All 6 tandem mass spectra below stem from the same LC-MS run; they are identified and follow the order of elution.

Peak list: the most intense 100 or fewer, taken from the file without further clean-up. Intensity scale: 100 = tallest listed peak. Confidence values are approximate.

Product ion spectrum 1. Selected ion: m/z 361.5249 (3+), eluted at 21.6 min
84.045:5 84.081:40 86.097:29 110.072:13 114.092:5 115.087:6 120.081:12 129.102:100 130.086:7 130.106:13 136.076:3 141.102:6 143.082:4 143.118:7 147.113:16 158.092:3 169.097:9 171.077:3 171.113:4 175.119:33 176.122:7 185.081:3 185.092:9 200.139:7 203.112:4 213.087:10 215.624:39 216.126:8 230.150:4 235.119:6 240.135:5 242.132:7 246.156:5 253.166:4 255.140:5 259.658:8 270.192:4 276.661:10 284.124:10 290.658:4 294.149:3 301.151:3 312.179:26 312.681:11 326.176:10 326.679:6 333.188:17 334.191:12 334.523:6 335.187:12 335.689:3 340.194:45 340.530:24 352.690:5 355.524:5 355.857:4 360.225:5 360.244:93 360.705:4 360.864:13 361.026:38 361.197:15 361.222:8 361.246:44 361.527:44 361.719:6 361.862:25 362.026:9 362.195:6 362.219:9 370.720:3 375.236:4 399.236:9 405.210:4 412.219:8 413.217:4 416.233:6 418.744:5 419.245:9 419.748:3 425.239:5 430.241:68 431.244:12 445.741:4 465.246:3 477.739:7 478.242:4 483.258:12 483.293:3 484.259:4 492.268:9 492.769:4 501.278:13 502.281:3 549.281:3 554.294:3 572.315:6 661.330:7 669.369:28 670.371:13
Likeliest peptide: LREFDKM[+15.9949]K 90%
Calculated monoisotopic mass: 1081.5590 Da
Explained intensity: 33%
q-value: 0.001
Precursor neutral mass: 1081.553 Da
Peak assignments: y1 at 147.113 | y2 at 294.149 | b2 at 270.192 | b3 at 399.236 | b5 at 661.330 | y1-H2O at 129.102 | y1-NH3 at 130.086 | y2-CH4SO at 230.150 | y3-NH3 2+ at 203.112 | b2-NH3 at 253.166 | precursor-CH4SO 3+ at 340.194 | precursor-H2O 3+ at 355.524 | precursor 3+ at 361.527 | immonium E-H2O at 84.045 | immonium K-NH3 at 84.081 | immonium L/I at 86.097 | immonium F at 120.081 | y1-H2O isotope at 130.106 | precursor-CH4SO 3+ isotope at 340.530 | precursor-H2O 3+ isotope at 355.857 | precursor 3+ isotope at 361.862 | precursor 3+ 2nd isotope at 362.195

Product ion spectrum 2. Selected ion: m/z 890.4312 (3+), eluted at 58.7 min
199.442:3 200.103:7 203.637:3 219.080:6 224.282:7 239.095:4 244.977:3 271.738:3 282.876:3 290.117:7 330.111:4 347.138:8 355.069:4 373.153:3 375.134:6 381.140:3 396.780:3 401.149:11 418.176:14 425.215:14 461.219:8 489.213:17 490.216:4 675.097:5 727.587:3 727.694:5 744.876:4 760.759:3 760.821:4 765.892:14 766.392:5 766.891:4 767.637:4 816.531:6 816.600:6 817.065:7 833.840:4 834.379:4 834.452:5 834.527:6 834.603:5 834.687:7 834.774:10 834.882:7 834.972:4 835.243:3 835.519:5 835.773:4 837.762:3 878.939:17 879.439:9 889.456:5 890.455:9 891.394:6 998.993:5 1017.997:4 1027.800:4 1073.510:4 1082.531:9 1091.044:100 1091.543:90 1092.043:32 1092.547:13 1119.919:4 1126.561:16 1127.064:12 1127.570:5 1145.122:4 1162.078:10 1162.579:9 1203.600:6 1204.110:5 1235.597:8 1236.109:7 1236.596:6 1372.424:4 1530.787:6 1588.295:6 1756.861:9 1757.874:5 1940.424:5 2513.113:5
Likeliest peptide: AQM[+15.9949]AAPAQQPEPSQEEKQSTQIQK 90%
Calculated monoisotopic mass: 2668.2763 Da
Explained intensity: 68%
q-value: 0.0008
Precursor neutral mass: 2668.272 Da
Peak assignments: y13 at 1530.787 | y13 2+ at 765.892 | y15 at 1756.861 | y15 2+ at 878.939 | y19 2+ at 1091.044 | y20 2+ at 1126.561 | y21 2+ at 1162.078 | y22 2+ at 1235.597 | b2 at 200.103 | b3 at 347.138 | b4 at 418.176 | b5 at 489.213 | y19-NH3 2+ at 1082.531 | y22-CH4SO 2+ at 1203.600 | b3-NH3 at 330.111 | b4-NH3 at 401.149 | b5-CH4SO at 425.215 | a5 at 461.219 | int. M[+15.9949]A at 219.080 | int. M[+15.9949]AA at 290.117 | b5 isotope at 490.216 | y13 2+ isotope at 766.392 | y13 2+ 2nd isotope at 766.891 | y15 2+ isotope at 879.439 | y19 2+ isotope at 1091.543 | y19 2+ 2nd isotope at 1092.043 | y19 2+ 3rd isotope at 1092.547 | y20 2+ isotope at 1127.064 | y20 2+ 2nd isotope at 1127.570 | y21 2+ isotope at 1162.579 | y22-CH4SO 2+ isotope at 1204.110 | y22 2+ isotope at 1236.109 | y15 isotope at 1757.874

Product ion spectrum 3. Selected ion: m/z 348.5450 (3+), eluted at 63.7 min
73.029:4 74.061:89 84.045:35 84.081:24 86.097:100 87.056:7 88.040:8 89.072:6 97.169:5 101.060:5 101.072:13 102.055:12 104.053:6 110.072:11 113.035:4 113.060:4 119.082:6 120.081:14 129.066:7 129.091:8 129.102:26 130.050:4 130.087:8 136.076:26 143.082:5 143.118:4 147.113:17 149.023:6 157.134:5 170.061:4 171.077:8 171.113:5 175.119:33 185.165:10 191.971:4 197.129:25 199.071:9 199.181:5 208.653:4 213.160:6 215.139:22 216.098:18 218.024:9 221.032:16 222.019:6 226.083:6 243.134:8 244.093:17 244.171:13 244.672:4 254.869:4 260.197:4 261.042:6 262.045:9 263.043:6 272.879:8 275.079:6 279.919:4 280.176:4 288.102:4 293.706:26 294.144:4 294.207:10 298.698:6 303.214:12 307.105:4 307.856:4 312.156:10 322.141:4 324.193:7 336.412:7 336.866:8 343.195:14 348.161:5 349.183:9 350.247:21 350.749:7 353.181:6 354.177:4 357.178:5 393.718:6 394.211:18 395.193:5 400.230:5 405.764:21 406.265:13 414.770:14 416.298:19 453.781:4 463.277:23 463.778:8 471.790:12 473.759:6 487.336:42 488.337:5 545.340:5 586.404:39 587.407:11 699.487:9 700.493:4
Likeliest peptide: TNEIVALKR 99%
Calculated monoisotopic mass: 1042.6135 Da
Explained intensity: 61%
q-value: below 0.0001
Precursor neutral mass: 1042.613 Da
Peak assignments: y1 at 175.119 | y2 at 303.214 | y3 at 416.298 | y3 2+ at 208.653 | y4 at 487.336 | y4 2+ at 244.171 | y5 at 586.404 | y5 2+ at 293.706 | y6 at 699.487 | y6 2+ at 350.247 | y7 2+ at 414.770 | y8 2+ at 471.790 | b2 at 216.098 | y7-H2O 2+ at 405.764 | y8-NH3 2+ at 463.277 | b2-NH3 at 199.071 | a1 at 74.061 | int. VA-CO at 143.118 | int. VA at 171.113 | int. IV-CO at 185.165 | int. IV at 213.160 | int. EI-CO at 215.139 | int. NE-H2O at 226.083 | int. EI at 243.134 | int. NE at 244.093 | int. NEI at 357.178 | immonium E-H2O at 84.045 | immonium K-NH3 at 84.081 | immonium L/I at 86.097 | immonium N at 87.056 | immonium E at 102.055 | y4 2+ isotope at 244.672 | y5 2+ isotope at 294.207 | y6 2+ isotope at 350.749 | y7-H2O 2+ isotope at 406.265 | y8-NH3 2+ isotope at 463.778 | y4 isotope at 488.337 | y5 isotope at 587.407 | y6 isotope at 700.493

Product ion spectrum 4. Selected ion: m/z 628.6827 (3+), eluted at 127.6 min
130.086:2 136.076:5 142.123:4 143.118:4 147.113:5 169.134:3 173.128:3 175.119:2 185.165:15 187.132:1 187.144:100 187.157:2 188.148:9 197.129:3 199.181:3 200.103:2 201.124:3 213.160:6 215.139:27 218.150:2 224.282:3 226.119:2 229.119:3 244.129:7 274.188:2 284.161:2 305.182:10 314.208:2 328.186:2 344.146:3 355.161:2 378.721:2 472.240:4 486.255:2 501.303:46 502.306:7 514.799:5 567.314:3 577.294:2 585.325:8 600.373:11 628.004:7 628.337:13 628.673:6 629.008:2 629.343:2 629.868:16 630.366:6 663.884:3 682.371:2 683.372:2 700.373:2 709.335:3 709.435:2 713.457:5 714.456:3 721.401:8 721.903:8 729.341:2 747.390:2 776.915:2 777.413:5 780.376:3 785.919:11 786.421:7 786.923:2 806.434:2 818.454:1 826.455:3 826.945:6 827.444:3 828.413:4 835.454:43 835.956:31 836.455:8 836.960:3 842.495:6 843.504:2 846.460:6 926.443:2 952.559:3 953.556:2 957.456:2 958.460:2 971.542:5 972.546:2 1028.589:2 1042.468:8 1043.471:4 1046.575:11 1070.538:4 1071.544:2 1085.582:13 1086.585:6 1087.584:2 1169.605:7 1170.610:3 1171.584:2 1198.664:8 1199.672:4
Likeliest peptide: TIVEDKINEEIVPVSAK 99%
Calculated monoisotopic mass: 1883.0252 Da
Explained intensity: 71%
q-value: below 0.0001
Precursor neutral mass: 1883.026 Da
Peak assignments: y1 at 147.113 | y2 at 218.150 | y3 at 305.182 | y5 at 501.303 | y6 at 600.373 | y7 at 713.457 | y8 at 842.495 | y9 at 971.542 | y10 at 1085.582 | y11 at 1198.664 | y12 2+ at 663.884 | y13 2+ at 721.401 | y14 2+ at 785.919 | y15 2+ at 835.454 | b2 at 215.139 | b3 at 314.208 | b10 at 1171.584 | y1-NH3 at 130.086 | y2-NH3 at 201.124 | y14-H2O 2+ at 776.915 | y14-NH3 2+ at 777.413 | y15-H2O 2+ at 826.455 | y15-NH3 2+ at 826.945 | b2-H2O at 197.129 | b10-H2O 2+ at 577.294 | a2 at 187.144 | int. IV-CO at 185.165 | int. IV at 213.160 | int. VE at 229.119 | int. DK at 244.129 | int. PVS at 284.161 | int. VED at 344.146 | int. VEDK at 472.240 | int. EDKI at 486.255 | a2 isotope at 188.148 | y5 isotope at 502.306 | y7 isotope at 714.456 | y13 2+ isotope at 721.903 | y14 2+ isotope at 786.421 | y14 2+ 2nd isotope at 786.923 | y15-NH3 2+ isotope at 827.444 | y15 2+ isotope at 835.956 | y15 2+ 2nd isotope at 836.455 | y15 2+ 3rd isotope at 836.960 | y8 isotope at 843.504 | y9 isotope at 972.546 | y10 isotope at 1086.585 | y10 2nd isotope at 1087.584 | y11 isotope at 1199.672

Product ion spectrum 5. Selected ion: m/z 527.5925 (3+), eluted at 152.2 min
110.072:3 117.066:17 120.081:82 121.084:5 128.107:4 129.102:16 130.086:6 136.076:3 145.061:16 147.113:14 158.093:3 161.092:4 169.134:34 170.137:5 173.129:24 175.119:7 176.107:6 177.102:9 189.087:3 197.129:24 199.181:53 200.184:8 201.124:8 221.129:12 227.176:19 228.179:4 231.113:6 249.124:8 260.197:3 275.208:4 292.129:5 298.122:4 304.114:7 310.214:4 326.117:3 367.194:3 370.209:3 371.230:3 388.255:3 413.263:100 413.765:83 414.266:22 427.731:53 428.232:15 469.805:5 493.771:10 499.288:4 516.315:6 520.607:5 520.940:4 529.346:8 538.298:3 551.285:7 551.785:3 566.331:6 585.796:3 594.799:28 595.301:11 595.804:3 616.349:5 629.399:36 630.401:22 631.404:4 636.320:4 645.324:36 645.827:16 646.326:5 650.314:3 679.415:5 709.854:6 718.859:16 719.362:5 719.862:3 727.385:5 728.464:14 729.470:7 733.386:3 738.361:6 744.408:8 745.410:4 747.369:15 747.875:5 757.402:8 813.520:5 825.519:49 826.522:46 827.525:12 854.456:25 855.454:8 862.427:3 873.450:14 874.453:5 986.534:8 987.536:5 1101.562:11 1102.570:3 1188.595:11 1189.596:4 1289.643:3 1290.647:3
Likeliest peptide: SGFTSDLEQC[+125.0477]LKK 99%
Calculated monoisotopic mass: 1579.7552 Da
Explained intensity: 35%
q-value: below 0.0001
Precursor neutral mass: 1579.756 Da
Peak assignments: y1 at 147.113 | y2 at 275.208 | y4 at 616.349 | y5 at 744.408 | y6 at 873.450 | y7 at 986.534 | y7 2+ at 493.771 | y8 at 1101.562 | y8 2+ at 551.285 | y9 at 1188.595 | y9 2+ at 594.799 | y10 at 1289.643 | y10 2+ at 645.324 | y11 2+ at 718.859 | y12 2+ at 747.369 | b2 at 145.061 | b3 at 292.129 | y1-H2O at 129.102 | y1-NH3 at 130.086 | y5-NH3 at 727.385 | y9-H2O 2+ at 585.796 | y10-H2O 2+ at 636.320 | y11-H2O 2+ at 709.854 | y12-H2O 2+ at 738.361 | a2 at 117.066 | int. TSD at 304.114 | immonium F at 120.081 | immonium F isotope at 121.084 | y8 2+ isotope at 551.785 | y9 2+ isotope at 595.301 | y9 2+ 2nd isotope at 595.804 | y10 2+ isotope at 645.827 | y10 2+ 2nd isotope at 646.326 | y11 2+ isotope at 719.362 | y11 2+ 2nd isotope at 719.862 | y5 isotope at 745.410 | y12 2+ isotope at 747.875 | y6 isotope at 874.453 | y7 isotope at 987.536 | y8 isotope at 1102.570 | y9 isotope at 1189.596 | y10 isotope at 1290.647
Probably mixed in: ILPVLQQLK (2+), giving b2 at 227.176 | y2 at 260.197 | y3 at 388.255 | y4 at 516.315 | y5 at 629.399 | y6 at 728.464 | y7 at 825.519

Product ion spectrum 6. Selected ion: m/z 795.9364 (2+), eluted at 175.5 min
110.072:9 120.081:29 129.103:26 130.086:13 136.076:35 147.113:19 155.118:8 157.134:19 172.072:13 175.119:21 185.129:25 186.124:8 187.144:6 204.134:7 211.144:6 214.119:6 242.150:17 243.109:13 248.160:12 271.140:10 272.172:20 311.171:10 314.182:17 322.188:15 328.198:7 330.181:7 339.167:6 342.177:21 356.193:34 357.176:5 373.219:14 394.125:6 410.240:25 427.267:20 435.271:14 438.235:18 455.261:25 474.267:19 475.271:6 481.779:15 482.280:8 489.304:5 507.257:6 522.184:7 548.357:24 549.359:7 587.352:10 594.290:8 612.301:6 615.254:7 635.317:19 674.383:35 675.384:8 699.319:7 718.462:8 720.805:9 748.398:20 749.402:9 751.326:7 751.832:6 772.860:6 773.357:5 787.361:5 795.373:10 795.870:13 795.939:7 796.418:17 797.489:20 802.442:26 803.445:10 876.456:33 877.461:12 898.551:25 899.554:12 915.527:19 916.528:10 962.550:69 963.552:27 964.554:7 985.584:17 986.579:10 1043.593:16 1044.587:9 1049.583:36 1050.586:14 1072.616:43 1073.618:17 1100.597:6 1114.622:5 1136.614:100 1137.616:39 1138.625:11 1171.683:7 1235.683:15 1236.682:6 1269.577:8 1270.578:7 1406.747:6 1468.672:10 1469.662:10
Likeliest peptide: LAGNVSSPM[+15.9949]GILLFR 99%
Calculated monoisotopic mass: 1589.8599 Da
Explained intensity: 54%
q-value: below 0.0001
Precursor neutral mass: 1589.858 Da
Peak assignments: y1 at 175.119 | y2 at 322.188 | y3 at 435.271 | y4 at 548.357 | y6 at 718.462 | y8 at 962.550 | y8 2+ at 481.779 | y9 at 1049.583 | y10 at 1136.614 | y11 at 1235.683 | y13 at 1406.747 | b2 at 185.129 | b3 at 242.150 | b4 at 356.193 | b5 at 455.261 | y8-CH4SO at 898.551 | y9-CH4SO at 985.584 | y10-CH4SO at 1072.616 | y11-CH4SO at 1171.683 | b4-NH3 at 339.167 | b5-NH3 at 438.235 | b7-NH3 at 612.301 | a2 at 157.134 | a4 at 328.198 | a5 at 427.267 | precursor 2+ at 795.939 | int. AGN at 243.109 | int. GNV at 271.140 | int. AGNV at 342.177 | immonium F at 120.081 | y8 2+ isotope at 482.280 | y4 isotope at 549.359 | y8-CH4SO isotope at 899.554 | y8 isotope at 963.552 | y8 2nd isotope at 964.554 | y9-CH4SO isotope at 986.579 | y9 isotope at 1050.586 | y10-CH4SO isotope at 1073.618 | y10 isotope at 1137.616 | y10 2nd isotope at 1138.625 | y11 isotope at 1236.682

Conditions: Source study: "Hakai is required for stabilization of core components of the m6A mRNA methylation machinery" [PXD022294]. Species sampled: Drosophila melanogaster. Sample conditions: strain: S2R+; material: cells; genotype: control knockdown (lacZ dsRNA). Digestion enzyme: trypsin. The peptide ions were fragmented by HCD; the mass spectrometer was Q Exactive Plus.